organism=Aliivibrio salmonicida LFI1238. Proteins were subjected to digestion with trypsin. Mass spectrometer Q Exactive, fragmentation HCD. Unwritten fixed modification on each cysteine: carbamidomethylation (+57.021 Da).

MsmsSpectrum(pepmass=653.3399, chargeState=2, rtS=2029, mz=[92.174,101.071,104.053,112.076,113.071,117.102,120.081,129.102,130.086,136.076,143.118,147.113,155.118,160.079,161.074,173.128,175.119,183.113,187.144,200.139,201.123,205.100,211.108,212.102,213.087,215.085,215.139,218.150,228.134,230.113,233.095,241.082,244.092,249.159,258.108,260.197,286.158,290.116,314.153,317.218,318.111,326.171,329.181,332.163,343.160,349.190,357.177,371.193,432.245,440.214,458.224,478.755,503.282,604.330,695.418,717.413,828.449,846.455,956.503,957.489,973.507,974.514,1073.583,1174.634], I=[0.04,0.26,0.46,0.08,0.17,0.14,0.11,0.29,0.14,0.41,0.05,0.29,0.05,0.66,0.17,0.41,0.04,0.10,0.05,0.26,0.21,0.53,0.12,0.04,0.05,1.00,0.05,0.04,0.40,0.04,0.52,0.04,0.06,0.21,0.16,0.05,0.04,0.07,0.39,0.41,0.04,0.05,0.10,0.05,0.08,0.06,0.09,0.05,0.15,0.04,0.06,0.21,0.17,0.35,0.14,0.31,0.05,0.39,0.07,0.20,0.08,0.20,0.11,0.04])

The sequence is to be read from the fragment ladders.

Precursor m/z 653.3399, charge 2+, neutral mass 1304.665 Da.

Here is the y series, read from the C-terminus and starting from water plus a proton (19.018):
y1 147.113: +128.095 = K
y2 260.197: +113.084 = L/I
y3 317.218: +57.021 = G
y4 432.245: +115.027 = D
y5 503.282: +71.037 = A
y6 604.330: +101.048 = T
y7 717.413: +113.083 = L/I
y8 846.455: +129.042 = E
y9 974.514: +128.059 = Q
y10 1073.583: +99.069 = V
y11 1174.634: +101.051 = T
From the last y ion up to MH+: 131.04 = M

b fragments, read from the N-terminus, starting with one proton (1.007):
b2 233.095: +232.088 = possibly M + T
b3 332.163: +99.068 = V

Assigned peptide MTVQELTADGLK, theoretical mass 1304.665 Da. Note that the steps do not separate L from I.

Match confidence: firm
Fragment matches: 147.113 y1; 260.197 y2; 317.218 y3; 432.245 y4; 503.282 y5; 604.330 y6; 717.413 y7; 846.455 y8; 974.514 y9; 1073.583 y10; 1174.634 y11; 233.095 b2; 332.163 b3; 129.102 y1-H2O; 130.086 y1-NH3; 828.449 y8-H2O; 956.503 y9-H2O; 957.489 y9-NH3; 478.755 y9-H2O²⁺; 215.085 b2-H2O; 314.153 b3-H2O; 205.100 a2; 173.128 int(TV-CO); 183.113 int(TV-H2O); 187.144 int(LT-CO); 200.139 int(VQ-CO); 201.123 int(TV); 215.139 int(LT); 228.134 int(VQ); 230.113 int(QE-CO); 244.092 int(ADG); 258.108 int(QE); 329.181 int(TVQ); 357.177 int(VQE); 371.193 int(QEL); 458.224 int(TVQE); 101.071 immonium Q; 104.053 immonium M